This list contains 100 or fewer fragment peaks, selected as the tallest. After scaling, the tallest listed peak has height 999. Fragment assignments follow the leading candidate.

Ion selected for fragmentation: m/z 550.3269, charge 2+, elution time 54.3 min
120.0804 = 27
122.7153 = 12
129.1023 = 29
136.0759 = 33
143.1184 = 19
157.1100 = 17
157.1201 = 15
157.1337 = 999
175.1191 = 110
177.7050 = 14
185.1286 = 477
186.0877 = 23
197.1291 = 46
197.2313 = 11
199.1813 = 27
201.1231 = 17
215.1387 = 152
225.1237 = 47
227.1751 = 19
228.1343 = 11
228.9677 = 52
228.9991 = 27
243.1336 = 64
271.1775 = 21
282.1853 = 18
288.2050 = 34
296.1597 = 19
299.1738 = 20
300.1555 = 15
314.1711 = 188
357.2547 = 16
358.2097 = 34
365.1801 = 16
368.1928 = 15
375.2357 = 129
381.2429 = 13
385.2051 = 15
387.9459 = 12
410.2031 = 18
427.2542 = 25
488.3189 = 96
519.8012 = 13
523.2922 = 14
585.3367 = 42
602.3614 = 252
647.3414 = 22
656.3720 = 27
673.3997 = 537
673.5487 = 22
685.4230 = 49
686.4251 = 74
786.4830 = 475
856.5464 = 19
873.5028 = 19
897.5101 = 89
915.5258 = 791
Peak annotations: y1 +R (175.1191), y2 +L (288.2050), y3 +S (375.2357), y4 +L (488.3189), y5 +N (602.3614), y6 +A (673.3997), y7 +L (786.4830), y8 +E (915.5258), b2 +AI (185.1286), b3 +E (314.1711), b4 +L (427.2542), y1-H2O (157.1100), y2-NH3 (271.1775), y3-NH3 (358.2097), y5-NH3 (585.3367), y6-NH3 (656.3720), y8-H2O (897.5101), b3-H2O (296.1597), a2 (157.1337), internal AN (186.0877), internal LS (201.1231), internal IE-CO (215.1387), internal IE-H2O (225.1237), internal NL (228.1343), internal IE (243.1336), internal LAN (299.1738)
Potential peptides:
#1 AIELANLSLR - very strong
PTMs: none
Molecular formula: C48H86N14O15
Theoretical neutral mass: 1098.6397 Da
Precursor error: -0.4 ppm
Matched intensity: 87%
Bond coverage: 8 of 9
Residues the ladder does not order: A1-I2

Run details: Recorded for this sample: organism: Metallosphaera javensis; material: whole cells; treatment: none (host monoculture). Protease used: trypsin. Fragmentation by HCD; spectra measured on Orbitrap Exploris 480.